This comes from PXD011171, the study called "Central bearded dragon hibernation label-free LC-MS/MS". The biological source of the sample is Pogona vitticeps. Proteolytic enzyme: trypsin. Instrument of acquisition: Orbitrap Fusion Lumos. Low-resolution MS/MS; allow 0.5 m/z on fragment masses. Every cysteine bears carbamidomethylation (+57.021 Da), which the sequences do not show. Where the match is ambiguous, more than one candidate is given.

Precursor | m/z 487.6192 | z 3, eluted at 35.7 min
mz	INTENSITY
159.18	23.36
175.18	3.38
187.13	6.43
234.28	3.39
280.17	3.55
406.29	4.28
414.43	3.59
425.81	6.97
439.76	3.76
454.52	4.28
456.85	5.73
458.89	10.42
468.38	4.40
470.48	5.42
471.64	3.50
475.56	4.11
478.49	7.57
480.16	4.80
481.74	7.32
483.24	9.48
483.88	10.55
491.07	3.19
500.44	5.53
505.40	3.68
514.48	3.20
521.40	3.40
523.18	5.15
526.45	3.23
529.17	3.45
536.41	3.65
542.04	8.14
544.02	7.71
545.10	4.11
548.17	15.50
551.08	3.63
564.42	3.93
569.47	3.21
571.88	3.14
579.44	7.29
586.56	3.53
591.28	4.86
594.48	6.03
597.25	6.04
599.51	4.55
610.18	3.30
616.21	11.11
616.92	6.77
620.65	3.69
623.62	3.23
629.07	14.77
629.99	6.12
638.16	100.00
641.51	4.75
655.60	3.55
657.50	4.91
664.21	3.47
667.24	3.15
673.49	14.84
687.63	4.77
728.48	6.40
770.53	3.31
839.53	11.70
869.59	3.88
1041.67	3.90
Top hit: SVSVRKGELVTASK
Conf.: 99%
Alternatives: none
Mods: none
Chemical formula: C62H113N19O21
Calculated mass: 1459.8358 Da
Backbone bonds with an ion: 8 of 13
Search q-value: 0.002
Neutral mass: 1459.836 Da
Order taken from the database: V4-R5, G7-L9, T11-A12, S13-K14
What each peak is:
638.16,y12++
159.18,a2+
629.07,y12-H2O++
458.89,y13+++
187.13,b2+
594.48,y11++
657.50,b6+
687.63,y13++
406.29,y4+
505.40,y5+
529.17,b5+
234.28,y2+